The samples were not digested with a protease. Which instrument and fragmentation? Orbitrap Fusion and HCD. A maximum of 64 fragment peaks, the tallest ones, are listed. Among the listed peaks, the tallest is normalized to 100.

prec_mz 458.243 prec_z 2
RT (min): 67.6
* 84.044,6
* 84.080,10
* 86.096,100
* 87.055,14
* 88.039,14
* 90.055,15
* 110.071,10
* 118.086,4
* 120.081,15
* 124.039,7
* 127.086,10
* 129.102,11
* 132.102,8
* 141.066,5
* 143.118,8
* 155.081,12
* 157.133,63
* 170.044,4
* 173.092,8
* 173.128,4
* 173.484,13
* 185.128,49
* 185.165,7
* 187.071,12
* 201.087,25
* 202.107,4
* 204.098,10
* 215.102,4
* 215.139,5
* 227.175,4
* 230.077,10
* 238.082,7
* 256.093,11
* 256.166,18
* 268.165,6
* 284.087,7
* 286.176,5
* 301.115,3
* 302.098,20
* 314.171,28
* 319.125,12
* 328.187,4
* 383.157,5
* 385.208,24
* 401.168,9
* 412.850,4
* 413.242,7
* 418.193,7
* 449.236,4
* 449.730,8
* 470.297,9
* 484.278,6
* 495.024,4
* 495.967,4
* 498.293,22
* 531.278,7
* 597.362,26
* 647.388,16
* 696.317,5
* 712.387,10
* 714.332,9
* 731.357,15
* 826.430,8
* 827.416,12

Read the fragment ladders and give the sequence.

The precursor appears at m/z 458.243 with charge 2+; its neutral mass is 914.471 Da.

y series, C-terminal residue first, counted from water plus a proton (19.018):
y1 90.055: +71.037 = A
y2 204.098: +114.043 = N
y3 319.125: +115.027 = D
y4 418.193: +99.068 = V
y5 531.278: +113.085 = L/I
y7 731.357: +200.079 = perhaps A + E, or C + P (order unknown)
Interval from the last y ion to the full peptide (MH+): 184.12 = perhaps A + L/I (order unknown)

b series, N-terminal end first, starting from the mass of a proton (1.007):
b2 185.128: +184.121 = perhaps A + L/I (order unknown)
b3 256.166: +71.038 = A
b4 385.208: +129.042 = E
b5 498.293: +113.085 = L/I
b6 597.362: +99.069 = V
b7 712.387: +115.025 = D
b8 826.430: +114.043 = N
(MH+ - H2O) less the final b ion: 71.04 = A

These singly charged ions give only part of the sequence: {184.121}AELVDNA. Any L could be I.

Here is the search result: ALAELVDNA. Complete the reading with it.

AL accounts for the 184.121 gap (calc. 184.121).
Calculated mass 914.471 Da; observed 914.471 Da.

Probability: 99%
Fragment assignments: 84.044 (E-H2O immonium); 86.096 (L/I immonium); 87.055 (N immonium); 88.039 (D immonium); 90.055 (y1); 157.133 (a2); 173.092 (AE-CO internal); 185.128 (b2); 187.071 (y2-NH3); 201.087 (AE internal); 204.098 (y2); 215.102 (VD internal); 230.077 (DN internal); 256.166 (b3); 301.115 (y3-H2O); 302.098 (y3-NH3); 314.171 (LAE internal); 319.125 (y3); 328.187 (LVD internal); 385.208 (b4); 401.168 (y4-NH3); 413.242 (AELV internal); 418.193 (y4); 449.236 (prec-H2O²⁺); 449.730 (prec-NH3²⁺); 470.297 (a5); 498.293 (b5); 531.278 (y5); 597.362 (b6); 712.387 (b7); 714.332 (y7-NH3); 731.357 (y7); 826.430 (b8); 827.416 (y8-NH3)